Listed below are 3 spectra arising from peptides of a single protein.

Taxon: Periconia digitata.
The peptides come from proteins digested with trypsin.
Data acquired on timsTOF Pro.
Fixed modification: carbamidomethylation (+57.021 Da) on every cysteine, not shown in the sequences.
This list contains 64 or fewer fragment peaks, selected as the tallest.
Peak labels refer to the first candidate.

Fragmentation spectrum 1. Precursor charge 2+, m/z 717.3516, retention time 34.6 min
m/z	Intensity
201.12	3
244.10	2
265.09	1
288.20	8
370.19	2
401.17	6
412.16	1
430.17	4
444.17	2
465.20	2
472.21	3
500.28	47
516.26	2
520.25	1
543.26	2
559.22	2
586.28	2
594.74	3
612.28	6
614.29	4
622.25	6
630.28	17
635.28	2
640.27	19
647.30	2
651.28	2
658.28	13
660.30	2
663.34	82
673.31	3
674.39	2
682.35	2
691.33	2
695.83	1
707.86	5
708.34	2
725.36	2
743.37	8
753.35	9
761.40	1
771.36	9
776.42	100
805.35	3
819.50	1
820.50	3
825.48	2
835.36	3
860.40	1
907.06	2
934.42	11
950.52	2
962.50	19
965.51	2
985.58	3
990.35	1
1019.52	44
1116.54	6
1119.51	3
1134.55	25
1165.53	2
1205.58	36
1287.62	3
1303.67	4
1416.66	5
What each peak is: y2 = 288.20, y4 = 500.28, y5 = 663.34, y6 = 776.42, y7 = 962.50, y8 = 1019.52, y9 = 1134.55, y10 = 1205.58, b6 = 658.28, b7 = 771.36, b8 = 934.42, y9-H2O = 1116.54, y11-NH3 = 1287.62, b6-H2O = 640.27, b7-H2O = 753.35, a2 = 201.12, a6 = 630.28, a7 = 743.37, precursor-H2O++ = 708.34, int. ADGW = 430.17, int. DGWL = 472.21, int. GWLY = 520.25
Proposed peptide: EVADGWLYPDIR, very strong

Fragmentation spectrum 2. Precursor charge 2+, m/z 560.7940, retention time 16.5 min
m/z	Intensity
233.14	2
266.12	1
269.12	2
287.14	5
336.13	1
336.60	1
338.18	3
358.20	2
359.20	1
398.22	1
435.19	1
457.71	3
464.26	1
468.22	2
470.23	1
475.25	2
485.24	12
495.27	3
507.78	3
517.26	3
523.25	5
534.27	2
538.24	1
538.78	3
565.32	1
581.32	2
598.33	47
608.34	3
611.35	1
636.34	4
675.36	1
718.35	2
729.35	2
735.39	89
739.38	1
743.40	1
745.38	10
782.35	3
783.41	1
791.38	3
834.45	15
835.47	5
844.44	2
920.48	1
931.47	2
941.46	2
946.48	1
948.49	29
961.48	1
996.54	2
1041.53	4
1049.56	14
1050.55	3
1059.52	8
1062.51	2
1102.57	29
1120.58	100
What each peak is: y2 = 338.18, y3 = 485.24, y4 = 598.33, y5 = 735.39, y6 = 834.45, y7 = 948.49, y8 = 1049.56, b3 = 287.14, b5 = 523.25, b6 = 636.34, b7 = 783.41, b8 = 946.48, y3-NH3 = 468.22, y4-NH3 = 581.32, y5-NH3 = 718.35, y7-NH3 = 931.47, b3-H2O = 269.12, a5 = 495.27, precursor = 1120.58, int. NVHL = 464.26
Proposed peptide: ATNVHLFYR, very strong

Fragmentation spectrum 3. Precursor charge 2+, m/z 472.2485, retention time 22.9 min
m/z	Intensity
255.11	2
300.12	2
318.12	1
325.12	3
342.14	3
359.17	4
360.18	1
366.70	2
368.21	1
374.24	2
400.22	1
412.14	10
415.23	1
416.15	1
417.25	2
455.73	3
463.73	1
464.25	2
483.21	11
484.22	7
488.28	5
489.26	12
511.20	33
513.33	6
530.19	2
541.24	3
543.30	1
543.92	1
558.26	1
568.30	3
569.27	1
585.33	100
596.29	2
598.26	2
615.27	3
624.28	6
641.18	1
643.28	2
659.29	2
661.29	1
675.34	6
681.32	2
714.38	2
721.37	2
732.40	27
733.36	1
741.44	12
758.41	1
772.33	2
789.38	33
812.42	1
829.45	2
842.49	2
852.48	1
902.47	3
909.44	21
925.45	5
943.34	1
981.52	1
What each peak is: y3 = 417.25, y4 = 488.28, y5 = 585.33, y6 = 732.40, y6++ = 366.70, y7 = 829.45, y7++ = 415.23, b3 = 359.17, y3-NH3 = 400.22, y5-NH3 = 568.30, y6-H2O = 714.38, y7-NH3 = 812.42, b3-NH3 = 342.14, precursor-NH3++ = 463.73
Proposed peptide: NPFPALER, very strong
Probable co-eluting peptide: HCGGVIGGWDNLK [z=3] - y3 = 374.24, b4 = 412.14, y4 = 489.26, b5 = 511.20, b6 = 624.28, y5 = 675.34, y7 = 789.38, y8 = 902.47

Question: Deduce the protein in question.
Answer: Malic enzyme (PDIGIT_LOCUS8353, A0A9W4UGG4).

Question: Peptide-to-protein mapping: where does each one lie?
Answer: ATNVHLFYR (115-123), NPFPALER (282-289), EVADGWLYPDIR (527-538).

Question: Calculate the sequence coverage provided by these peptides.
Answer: covered=29; length=620 residues; coverage=5%